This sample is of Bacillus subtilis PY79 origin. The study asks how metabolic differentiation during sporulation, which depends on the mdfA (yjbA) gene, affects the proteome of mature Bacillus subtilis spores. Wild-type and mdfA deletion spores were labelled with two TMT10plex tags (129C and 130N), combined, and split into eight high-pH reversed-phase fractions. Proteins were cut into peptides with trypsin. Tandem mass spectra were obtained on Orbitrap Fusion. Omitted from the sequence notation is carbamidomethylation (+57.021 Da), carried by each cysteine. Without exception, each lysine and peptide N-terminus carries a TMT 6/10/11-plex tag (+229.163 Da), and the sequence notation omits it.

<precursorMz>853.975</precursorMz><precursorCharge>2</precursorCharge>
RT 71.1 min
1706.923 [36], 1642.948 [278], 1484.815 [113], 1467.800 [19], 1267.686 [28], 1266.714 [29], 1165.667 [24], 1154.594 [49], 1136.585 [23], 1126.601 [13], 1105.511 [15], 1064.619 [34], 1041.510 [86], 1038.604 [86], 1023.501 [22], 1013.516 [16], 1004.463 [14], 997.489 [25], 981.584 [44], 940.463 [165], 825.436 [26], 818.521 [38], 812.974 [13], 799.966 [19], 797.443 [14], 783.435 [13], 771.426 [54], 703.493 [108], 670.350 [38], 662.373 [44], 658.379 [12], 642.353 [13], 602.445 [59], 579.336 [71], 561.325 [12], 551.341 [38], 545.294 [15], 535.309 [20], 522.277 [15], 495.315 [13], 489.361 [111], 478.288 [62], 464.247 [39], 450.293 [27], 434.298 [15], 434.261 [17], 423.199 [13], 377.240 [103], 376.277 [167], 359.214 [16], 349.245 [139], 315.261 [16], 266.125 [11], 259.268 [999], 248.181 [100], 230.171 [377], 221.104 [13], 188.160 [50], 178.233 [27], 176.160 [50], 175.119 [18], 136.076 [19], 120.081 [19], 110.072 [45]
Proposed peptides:
  FTTM[Oxidation]YDTILK | 99%
Modifications: oxidation on M4; Chemical formula: C73[13C]8H129N13[15N]2O22S; Explained intensity: 45%; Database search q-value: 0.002; Protein's organism: Bacillus subtilis; Order taken from the database: none
Explained peaks:
- imm. F, 120.081
- imm. Y, 136.076
- tag ion, 230.171
- a1+, 349.245
- y1+, 376.277
- b1+, 377.240
- a2+, 450.293
- b2+, 478.288
- y2+, 489.361
- a3+, 551.341
- b3-H2O+, 561.325
- b3+, 579.336
- y3+, 602.445
- b4-CH4SO+, 662.373
- y4+, 703.493
- y5+, 818.521
- b5-CH4SO+, 825.436
- b6-CH4SO+, 940.463
- y6+, 981.584
- b6+, 1004.463
- b7-CH4SO+, 1041.510
- y7-CH4SO+, 1064.619
- b7+, 1105.511
- b8-CH4SO+, 1154.594
- y8-CH4SO+, 1165.667
- y9-CH4SO+, 1266.714
- b9-CH4SO+, 1267.686